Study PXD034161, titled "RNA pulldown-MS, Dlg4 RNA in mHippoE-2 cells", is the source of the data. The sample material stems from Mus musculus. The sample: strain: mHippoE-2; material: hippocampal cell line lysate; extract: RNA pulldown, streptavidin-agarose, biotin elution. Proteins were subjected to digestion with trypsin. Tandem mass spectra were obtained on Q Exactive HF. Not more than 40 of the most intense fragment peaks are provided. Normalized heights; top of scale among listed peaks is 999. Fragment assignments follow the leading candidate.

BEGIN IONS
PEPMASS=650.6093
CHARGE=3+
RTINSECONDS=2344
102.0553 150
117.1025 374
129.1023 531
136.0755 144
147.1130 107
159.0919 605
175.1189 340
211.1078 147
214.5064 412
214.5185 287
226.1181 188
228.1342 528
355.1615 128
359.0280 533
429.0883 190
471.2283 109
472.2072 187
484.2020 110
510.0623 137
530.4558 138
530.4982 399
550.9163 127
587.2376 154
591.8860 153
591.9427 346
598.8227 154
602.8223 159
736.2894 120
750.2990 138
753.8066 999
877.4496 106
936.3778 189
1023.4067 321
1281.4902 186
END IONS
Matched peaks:
y1 175.1189
y3 472.2072
y4 587.2376
y5 750.2990
y6 936.3778
y7 1023.4067
y9 1281.4902
y11++ 753.8066
b2 228.1342
b2-NH3 211.1078
internal PQ 226.1181
internal EPQ 355.1615
internal EPQE 484.2020
imm. E 102.0553
imm. Y 136.0755
imm. W 159.0919
Top candidate: VQSEPQEESWYDC[Carbamidomethyl]HR
Estimated confidence: 0.99
Elemental formula: C82H116N24O30S; Share of listed intensity explained: 51%; Bond coverage: 9 of 14; Protein: Probable ATP-dependent RNA helicase DDX20 (Ddx20, Q9JJY4); Species: Mus musculus; Order not fixed by the main ion series: V1-Q2, S3-E4, P5-Q6, C13-H14